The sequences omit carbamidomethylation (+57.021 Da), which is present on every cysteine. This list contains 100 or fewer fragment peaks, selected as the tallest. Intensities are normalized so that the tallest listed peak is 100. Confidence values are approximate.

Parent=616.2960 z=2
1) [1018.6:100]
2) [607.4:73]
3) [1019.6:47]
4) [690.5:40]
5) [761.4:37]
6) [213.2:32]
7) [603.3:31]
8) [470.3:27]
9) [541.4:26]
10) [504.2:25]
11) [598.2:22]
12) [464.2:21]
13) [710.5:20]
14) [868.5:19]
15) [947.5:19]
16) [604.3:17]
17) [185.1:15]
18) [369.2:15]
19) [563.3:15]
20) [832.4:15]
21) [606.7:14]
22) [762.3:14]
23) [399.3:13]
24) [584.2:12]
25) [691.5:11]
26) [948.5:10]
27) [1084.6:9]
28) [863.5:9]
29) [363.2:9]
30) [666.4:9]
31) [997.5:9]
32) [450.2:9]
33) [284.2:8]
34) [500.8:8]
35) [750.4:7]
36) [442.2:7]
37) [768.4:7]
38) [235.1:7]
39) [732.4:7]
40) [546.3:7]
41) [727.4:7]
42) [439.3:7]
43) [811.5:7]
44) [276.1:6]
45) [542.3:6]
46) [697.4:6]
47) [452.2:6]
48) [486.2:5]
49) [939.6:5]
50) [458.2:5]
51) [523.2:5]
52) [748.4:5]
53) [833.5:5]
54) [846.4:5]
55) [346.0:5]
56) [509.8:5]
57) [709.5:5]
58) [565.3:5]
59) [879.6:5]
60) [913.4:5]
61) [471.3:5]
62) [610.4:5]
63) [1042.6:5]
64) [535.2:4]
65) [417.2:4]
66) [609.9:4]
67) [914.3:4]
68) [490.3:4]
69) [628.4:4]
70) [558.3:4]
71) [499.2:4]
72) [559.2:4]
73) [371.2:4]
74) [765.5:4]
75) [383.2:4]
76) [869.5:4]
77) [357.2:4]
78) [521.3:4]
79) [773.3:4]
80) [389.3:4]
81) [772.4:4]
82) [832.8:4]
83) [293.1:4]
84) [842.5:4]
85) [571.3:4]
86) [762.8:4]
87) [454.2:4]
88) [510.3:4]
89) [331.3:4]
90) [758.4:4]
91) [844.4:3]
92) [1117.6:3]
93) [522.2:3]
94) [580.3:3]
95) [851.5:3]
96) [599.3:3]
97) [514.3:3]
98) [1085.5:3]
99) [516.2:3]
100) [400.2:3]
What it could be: {"FSEGTFVTSTR": "99%"}
PTMs: none
Molecular formula: C54H82N14O19
Theoretical neutral mass: 1230.5881 Da
Mass error: -8.6 ppm
Bond coverage: 9 of 10
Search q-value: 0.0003
Protein match: PH domain-containing protein (AB1Y20_006535, A0AB34J0X0)
Protein positions: 546-556
Protein's organism: Prymnesium parvum
Neutral mass: 1230.577 Da
Residues the ladder does not order: T10-R11
Labelled peaks:
235.1  b2+
276.1  y2+
363.2  y3+
464.2  y4+
504.2  b5-H2O+
546.3  y5-NH3+
563.3  y5+
607.4  parent-H2O++
710.5  y6+
750.4  b7-H2O+
768.4  b7+
811.5  y7+
868.5  y8+
997.5  y9+
1084.6  y10+
1085.5  y10+ isotope

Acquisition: This one is from Prymnesium parvum. The sample: strain: 12B1; material: lyophilized cell pellet; extract: tryptic peptides (urea/SDS lysate). The peptides result from digestion with trypsin. Instrument used: Orbitrap Fusion. Fragmentation used: CID. MS2 resolution: low (0.5 m/z tolerance).